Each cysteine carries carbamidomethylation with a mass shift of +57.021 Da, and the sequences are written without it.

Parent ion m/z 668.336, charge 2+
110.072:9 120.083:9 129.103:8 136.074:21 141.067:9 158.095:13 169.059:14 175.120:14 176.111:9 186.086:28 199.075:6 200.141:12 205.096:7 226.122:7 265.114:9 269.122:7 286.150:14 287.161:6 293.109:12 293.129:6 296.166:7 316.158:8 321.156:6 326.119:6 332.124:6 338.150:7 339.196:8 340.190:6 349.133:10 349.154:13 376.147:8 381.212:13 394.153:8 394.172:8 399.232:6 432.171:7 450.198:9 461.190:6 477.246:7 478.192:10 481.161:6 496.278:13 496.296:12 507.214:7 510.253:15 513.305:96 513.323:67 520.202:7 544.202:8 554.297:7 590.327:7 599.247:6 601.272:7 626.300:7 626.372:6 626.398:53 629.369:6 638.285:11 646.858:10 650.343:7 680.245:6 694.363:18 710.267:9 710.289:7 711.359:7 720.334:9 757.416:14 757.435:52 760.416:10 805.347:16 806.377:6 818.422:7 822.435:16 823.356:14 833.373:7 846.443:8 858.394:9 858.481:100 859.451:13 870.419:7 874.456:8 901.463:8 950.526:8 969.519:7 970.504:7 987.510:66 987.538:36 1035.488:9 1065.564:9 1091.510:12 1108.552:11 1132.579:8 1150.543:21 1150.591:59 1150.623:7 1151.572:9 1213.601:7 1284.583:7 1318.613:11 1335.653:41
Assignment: GQYETMLPLQR (prob. 99%)
Formula: C58H94N16O18S | Matched intensity: 42% | Cleavages seen: 7 of 10 | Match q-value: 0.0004 | Observed mass: 1334.657 Da | Stretches of unproven order: G1-Q2, P8-Q10
Annotation: 858.48 = y7, 513.32 = y4, 1150.59 = y9, 626.40 = y5, 757.44 = y6, 987.54 = y8, 186.09 = b2, 136.07 = immonium Y, 805.35 = b7-H2O, 286.15 = y2-NH3, 169.06 = b2-NH3, 823.36 = b7, 175.12 = y1, 349.15 = b3, 158.10 = a2, 496.30 = y4-NH3, 478.19 = b4, 450.20 = a4, 1132.58 = y9-H2O, 710.29 = b6, 969.52 = y8-H2O, 970.50 = y8-NH3, 321.16 = a3, 332.12 = b3-NH3, 399.23 = y3-NH3

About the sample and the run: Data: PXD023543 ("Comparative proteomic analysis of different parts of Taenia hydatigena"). The sample under study is from Taenia hydatigena. Cyst parts ground in liquid nitrogen with protease inhibitors, centrifuged, filtered; SDS-PAGE, gel bands in-gel digested; nanoLC-MS/MS on LTQ Orbitrap Velos, DDA top 8, HCD; Mascot search against Taenia solium database, iBAQ label-free quantification. Digestion enzyme: trypsin.